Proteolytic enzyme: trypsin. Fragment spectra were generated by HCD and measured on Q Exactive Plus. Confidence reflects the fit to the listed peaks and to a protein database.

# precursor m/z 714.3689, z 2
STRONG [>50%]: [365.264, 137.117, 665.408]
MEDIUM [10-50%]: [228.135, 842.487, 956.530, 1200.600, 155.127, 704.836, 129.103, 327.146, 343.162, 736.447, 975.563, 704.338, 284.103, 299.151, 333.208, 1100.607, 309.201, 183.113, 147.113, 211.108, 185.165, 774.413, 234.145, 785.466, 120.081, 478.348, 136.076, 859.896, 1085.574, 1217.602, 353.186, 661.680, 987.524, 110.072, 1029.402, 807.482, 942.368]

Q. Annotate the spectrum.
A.
155.13	y1 +K(+8.01)
365.26	y3 +PI
478.35	y4 +L
785.47	y7 +GSY
842.49	y8 +G
956.53	y9 +N
1085.57	y10 +E
1200.60	y11 +D
228.14	b2 +LN
343.16	b3 +D
137.12	y1-H2O
211.11	b2-NH3
136.08	imm. Y

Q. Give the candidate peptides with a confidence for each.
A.
* LNDENGGSYLPIK(+8.01) | 99%